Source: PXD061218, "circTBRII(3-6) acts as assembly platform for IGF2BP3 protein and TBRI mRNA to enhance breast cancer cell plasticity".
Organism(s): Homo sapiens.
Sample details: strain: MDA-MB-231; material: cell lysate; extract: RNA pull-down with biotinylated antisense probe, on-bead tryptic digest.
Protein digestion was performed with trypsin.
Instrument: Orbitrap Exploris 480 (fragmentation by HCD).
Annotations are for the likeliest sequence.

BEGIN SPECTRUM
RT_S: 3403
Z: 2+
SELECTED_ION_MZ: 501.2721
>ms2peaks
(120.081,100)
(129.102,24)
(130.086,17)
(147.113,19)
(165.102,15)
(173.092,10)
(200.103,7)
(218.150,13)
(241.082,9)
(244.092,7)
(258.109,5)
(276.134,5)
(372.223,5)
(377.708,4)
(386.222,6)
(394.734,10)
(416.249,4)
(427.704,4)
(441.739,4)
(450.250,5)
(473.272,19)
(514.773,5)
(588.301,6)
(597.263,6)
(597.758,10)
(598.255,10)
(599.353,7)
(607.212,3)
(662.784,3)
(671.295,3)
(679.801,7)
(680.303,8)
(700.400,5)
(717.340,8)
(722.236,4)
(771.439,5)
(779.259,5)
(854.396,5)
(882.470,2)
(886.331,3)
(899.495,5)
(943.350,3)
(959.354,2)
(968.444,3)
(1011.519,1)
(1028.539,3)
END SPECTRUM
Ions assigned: 129.102 -> y_1-H2O; 130.086 -> y_1-NH3; 147.113 -> y_1; 173.092 -> b_2; 218.150 -> y_2; 372.223 -> y_4; 441.739 -> y_9-H2O^2; 882.470 -> y_9-H2O
Peptide candidates:
* TAETRAPGAK: 0.99
Mods: none
Monoisotopic mass: 1000.5302 Da
Precursor mass error: -0.5 ppm
Cleavages seen: 4 of 9
From protein: Regulating synaptic membrane exocytosis protein 1 (RIMS1, Q86UR5)
Location: 433-442
Measured neutral mass: 1000.530 Da